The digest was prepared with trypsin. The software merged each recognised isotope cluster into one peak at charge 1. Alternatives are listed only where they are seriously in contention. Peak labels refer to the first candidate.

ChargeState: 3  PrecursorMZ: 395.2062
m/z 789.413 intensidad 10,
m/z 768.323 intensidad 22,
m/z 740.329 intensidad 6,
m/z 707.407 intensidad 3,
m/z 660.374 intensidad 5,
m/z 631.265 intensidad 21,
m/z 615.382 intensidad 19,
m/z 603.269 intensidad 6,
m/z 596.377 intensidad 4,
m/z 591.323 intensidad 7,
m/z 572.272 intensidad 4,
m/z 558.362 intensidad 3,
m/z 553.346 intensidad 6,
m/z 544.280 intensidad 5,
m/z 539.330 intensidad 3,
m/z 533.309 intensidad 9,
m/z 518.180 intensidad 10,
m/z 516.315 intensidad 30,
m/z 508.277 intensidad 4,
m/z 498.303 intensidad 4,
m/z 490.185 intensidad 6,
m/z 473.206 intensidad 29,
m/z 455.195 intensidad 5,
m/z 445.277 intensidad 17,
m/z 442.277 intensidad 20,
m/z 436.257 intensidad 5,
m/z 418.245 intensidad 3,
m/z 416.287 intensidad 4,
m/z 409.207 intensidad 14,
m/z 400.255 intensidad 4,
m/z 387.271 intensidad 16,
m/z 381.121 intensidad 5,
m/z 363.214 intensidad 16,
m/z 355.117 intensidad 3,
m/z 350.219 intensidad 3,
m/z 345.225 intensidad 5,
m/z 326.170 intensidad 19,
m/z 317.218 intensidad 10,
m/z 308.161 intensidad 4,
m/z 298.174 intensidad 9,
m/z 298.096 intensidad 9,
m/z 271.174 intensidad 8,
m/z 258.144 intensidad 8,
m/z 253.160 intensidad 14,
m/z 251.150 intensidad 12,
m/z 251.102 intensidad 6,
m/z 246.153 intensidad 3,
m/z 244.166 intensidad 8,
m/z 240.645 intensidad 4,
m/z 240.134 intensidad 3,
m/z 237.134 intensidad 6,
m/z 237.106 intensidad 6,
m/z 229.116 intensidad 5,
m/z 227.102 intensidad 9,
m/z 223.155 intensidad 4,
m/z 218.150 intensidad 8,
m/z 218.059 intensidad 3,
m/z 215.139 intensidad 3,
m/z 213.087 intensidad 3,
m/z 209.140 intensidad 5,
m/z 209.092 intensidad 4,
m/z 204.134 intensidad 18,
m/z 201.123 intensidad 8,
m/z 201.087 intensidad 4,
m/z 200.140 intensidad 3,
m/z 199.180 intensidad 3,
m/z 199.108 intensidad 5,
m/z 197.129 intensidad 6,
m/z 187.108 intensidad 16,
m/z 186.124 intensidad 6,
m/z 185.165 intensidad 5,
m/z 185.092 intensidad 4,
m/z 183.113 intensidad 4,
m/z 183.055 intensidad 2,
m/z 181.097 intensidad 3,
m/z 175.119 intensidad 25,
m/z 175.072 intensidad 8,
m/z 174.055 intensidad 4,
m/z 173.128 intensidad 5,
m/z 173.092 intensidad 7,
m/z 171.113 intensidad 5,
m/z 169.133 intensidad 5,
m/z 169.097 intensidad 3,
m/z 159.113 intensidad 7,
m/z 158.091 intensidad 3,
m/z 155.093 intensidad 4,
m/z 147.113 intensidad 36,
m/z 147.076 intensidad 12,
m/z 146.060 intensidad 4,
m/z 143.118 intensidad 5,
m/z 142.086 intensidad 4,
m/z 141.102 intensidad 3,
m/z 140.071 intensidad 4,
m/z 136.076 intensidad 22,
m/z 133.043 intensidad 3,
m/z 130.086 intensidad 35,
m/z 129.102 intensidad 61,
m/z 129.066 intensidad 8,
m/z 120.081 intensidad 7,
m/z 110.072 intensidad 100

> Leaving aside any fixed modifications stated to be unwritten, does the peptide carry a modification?
Yes, it carries carbamidomethylation on C2.

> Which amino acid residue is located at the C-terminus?
Lysine, K.

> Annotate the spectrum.
110.072: imm(H)
129.102: y1-H2O
147.113: y1
130.086: y1-NH3
768.323: b6
136.076: imm(Y)
631.265: b5
204.134: y2
187.108: y2-NH3
317.218: y3
518.180: b4
298.096: b2
159.113: y3++
553.346: y5
740.329: a6
186.124: y2-H2O
490.185: a4
603.269: a5
381.121: C[Carbamidomethyl]GY internal
416.287: y4
355.117: b3
350.219: LHV internal
133.043: imm(C(cam))

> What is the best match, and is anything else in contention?
HC[Carbamidomethyl]GYLHVIGK
Certainty: near certain

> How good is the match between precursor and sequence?
Expected m/z 395.2062; deviation 0.0 ppm.

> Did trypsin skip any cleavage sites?
It has none.